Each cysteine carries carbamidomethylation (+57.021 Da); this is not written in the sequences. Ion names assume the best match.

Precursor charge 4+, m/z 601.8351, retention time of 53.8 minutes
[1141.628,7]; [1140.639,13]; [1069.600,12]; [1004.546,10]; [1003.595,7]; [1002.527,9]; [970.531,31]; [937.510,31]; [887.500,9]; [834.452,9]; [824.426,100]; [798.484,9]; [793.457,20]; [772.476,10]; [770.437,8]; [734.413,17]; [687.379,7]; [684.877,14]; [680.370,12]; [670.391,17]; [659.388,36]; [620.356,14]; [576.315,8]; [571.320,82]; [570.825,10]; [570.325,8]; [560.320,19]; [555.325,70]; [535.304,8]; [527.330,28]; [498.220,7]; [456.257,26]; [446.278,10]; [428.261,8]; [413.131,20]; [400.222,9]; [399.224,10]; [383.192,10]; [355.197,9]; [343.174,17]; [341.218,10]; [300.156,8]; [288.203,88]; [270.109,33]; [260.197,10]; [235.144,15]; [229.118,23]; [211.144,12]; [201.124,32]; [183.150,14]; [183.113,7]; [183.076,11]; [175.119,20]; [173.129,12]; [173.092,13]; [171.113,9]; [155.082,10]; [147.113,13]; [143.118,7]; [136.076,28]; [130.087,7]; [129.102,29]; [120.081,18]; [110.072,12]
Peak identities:
  175.119 y1+ +R
  288.203 y2+ +I
  571.320 y5+ +PAD
  670.391 y6+ +V
  798.484 y7+ +K
  970.531 y9+ +GD
  1069.600 y10+ +V
  535.304 y10++
  1140.639 y11+ +A
  570.825 y11++
  620.356 y12++ +V
  684.877 y13++ +E
  734.413 y14++ +V
  343.174 b3+ +ARD
  456.257 b4+ +I
  555.325 b5+ +V
  824.426 b8+ +PGD
  937.510 b9+ +I
  428.261 a4+
  527.330 a5+
  143.118 VA-CO internal
  155.082 PG internal
  171.113 VA internal
  201.124 DI-CO internal
  229.118 DI internal
  270.109 PGD internal
  300.156 EVA internal
  383.192 PGDI internal
  399.224 VEVA internal
  400.222 VGDK internal
Likeliest peptide: ARDIVPGDIVEVAVGDKVPADIR, weak, 50%; or ARDIVPGDIVEVAVGDKVPADLR, weak, 50%
The sequence fits with Ile and with Leu.
Neutral mass: 2403.311 Da

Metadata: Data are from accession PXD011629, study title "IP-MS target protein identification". Sample details: material: SDS-PAGE gel band of immunoprecipitate; treatment: immunoprecipitation with monoclonal antibody; extract: antibody pull-down, in-gel digest. The proteins had been digested by trypsin. Fragmentation mode: HCD.